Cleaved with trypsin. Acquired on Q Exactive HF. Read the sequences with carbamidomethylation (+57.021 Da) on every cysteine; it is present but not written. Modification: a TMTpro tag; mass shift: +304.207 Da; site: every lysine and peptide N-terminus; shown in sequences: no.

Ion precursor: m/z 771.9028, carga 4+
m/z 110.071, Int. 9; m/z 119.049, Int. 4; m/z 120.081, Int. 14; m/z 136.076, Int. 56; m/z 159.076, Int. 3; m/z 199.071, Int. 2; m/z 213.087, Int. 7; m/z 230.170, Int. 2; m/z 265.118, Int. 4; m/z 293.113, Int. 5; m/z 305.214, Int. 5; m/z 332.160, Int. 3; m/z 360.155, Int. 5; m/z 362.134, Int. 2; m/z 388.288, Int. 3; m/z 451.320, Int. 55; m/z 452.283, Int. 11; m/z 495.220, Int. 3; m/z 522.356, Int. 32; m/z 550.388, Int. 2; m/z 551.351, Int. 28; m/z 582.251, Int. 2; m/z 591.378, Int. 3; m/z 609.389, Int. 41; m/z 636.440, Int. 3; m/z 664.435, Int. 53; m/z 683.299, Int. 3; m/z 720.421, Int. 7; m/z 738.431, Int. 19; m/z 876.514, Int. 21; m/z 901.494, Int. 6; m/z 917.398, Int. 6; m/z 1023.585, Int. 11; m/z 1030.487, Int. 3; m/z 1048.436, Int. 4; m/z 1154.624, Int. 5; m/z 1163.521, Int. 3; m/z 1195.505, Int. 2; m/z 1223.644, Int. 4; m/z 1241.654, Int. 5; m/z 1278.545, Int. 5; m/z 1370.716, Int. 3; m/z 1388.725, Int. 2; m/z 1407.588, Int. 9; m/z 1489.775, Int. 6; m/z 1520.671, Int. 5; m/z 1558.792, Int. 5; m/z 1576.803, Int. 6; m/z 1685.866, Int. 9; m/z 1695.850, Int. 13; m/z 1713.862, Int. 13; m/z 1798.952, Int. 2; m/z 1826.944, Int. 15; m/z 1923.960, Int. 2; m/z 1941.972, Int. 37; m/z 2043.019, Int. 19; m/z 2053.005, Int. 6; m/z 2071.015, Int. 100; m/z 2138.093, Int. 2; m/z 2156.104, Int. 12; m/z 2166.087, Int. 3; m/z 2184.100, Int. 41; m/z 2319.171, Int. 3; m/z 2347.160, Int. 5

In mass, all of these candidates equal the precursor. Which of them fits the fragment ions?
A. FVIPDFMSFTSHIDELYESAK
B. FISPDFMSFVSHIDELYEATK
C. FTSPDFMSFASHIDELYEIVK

Selected: A, FVIPDFMSFTSHIDELYESAK. Totals of matched b and y ions: 21 for A, 2 for B and 3 for C.

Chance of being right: 99%
Matched peaks:
110.071 → H immonium
120.081 → F immonium
136.076 → Y immonium
159.076 → internal SA
213.087 → internal PD
265.118 → internal YE-CO
293.113 → internal YE
305.214 → intact tag
360.155 → internal PDF
451.320 → y1
452.283 → b1
495.220 → internal HIDE
522.356 → y2
551.351 → b2
591.378 → y3-H2O
609.389 → y3
636.440 → a3
664.435 → b3
720.421 → y4-H2O
738.431 → y4
876.514 → b5
901.494 → y5
1023.585 → b6
1154.624 → b7
1223.644 → b8-H2O
1241.654 → b8
1370.716 → b9-H2O
1388.725 → b9
1489.775 → b10
1558.792 → b11-H2O
1576.803 → b11
1685.866 → a12
1695.850 → b12-H2O
1713.862 → b12
1798.952 → a13
1826.944 → b13
1923.960 → b14-H2O
1941.972 → b14
2043.019 → a15
2053.005 → b15-H2O
2071.015 → b15
2156.104 → a16
2166.087 → b16-H2O
2184.100 → b16
2319.171 → a17
2347.160 → b17